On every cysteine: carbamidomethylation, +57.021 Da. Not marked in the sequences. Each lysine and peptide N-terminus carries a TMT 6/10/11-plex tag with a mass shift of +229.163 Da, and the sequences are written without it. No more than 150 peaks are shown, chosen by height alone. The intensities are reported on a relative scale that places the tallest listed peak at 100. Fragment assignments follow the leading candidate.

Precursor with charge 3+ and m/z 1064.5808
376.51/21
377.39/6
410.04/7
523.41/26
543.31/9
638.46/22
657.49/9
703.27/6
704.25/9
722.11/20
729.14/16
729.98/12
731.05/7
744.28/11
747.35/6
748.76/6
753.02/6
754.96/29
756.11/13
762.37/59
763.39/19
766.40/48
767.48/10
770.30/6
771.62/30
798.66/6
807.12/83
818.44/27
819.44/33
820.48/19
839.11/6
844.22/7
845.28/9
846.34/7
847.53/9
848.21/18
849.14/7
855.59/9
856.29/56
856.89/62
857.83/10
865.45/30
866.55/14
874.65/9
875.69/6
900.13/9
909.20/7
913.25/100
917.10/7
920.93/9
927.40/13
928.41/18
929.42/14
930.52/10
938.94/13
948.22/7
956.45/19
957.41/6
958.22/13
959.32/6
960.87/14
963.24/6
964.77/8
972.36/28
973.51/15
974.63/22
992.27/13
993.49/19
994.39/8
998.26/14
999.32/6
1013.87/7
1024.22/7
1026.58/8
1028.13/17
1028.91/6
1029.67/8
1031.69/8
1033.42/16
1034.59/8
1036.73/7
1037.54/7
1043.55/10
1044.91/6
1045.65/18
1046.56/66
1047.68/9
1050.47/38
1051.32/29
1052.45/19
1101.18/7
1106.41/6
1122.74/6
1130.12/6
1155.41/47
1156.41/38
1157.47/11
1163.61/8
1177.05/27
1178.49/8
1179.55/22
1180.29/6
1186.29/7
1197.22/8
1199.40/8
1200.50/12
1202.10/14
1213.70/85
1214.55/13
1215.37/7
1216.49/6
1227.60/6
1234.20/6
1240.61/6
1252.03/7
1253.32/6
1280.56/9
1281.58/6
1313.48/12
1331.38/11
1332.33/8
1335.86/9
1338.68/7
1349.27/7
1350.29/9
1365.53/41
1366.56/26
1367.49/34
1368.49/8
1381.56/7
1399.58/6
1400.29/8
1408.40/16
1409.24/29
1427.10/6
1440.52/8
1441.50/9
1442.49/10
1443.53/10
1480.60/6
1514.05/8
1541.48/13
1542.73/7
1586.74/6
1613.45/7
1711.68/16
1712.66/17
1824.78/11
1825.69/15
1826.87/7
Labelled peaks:
* 523.41 = y(2)
* 638.46 = y(3)
* 762.37 = b(12)-H2O²⁺
* 766.40 = y(4)
* 767.48 = y(4) 13C
* 771.62 = b(12)²⁺
* 807.12 = b(13)²⁺
* 847.53 = y(5)-H2O or b(14)-H2O²⁺
* 856.89 = b(14)²⁺
* 865.45 = y(5)
* 866.55 = y(5) 13C
* 913.25 = b(15)²⁺
* 956.45 = b(16)²⁺
* 993.49 = y(6)
* 994.39 = y(6) 13C
* 998.26 = b(17)-H2O²⁺
* 1033.42 = y(7)-NH3
* 1034.59 = y(7)-NH3 13C
* 1046.56 = y(17)²⁺
* 1050.47 = y(7)
* 1051.32 = y(7) 13C
* 1155.41 = b(20)-H2O²⁺
* 1179.55 = y(8)
* 1200.50 = b(9)
* 1213.70 = b(21)²⁺
* 1280.56 = y(9)
* 1281.58 = y(9) 13C
* 1367.49 = y(10)
* 1368.49 = y(10) 13C
* 1480.60 = y(11)
Suggested sequence: VSMPTENIVLEVAVLSTEGQVQDFK, almost certain, 99%
Molecular formula: C136[13C]8H237N31[15N]2O45S
Monoisotopic mass: 3190.7201 Da
Mass error: +0.1 ppm
Explained intensity: 40%
Source protein: Adhesion G protein-coupled receptor L2 (Adgrl2, Q8JZZ7)
Residues: 665-689
Residues whose order the peaks leave open: V1-I8, L10-V12, F24-K25

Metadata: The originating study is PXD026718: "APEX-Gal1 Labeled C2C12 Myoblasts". Sample: Mus musculus. Experimental condition: strain: C2C12; material: myoblast cells; treatment: APEX-galectin-1 proximity labeling; extract: streptavidin enrichment of biotinylated proteins. The sample was digested using trypsin. Instrument: Orbitrap Fusion; fragmentation: CID. Fragment m/z values are accurate only to about 0.5.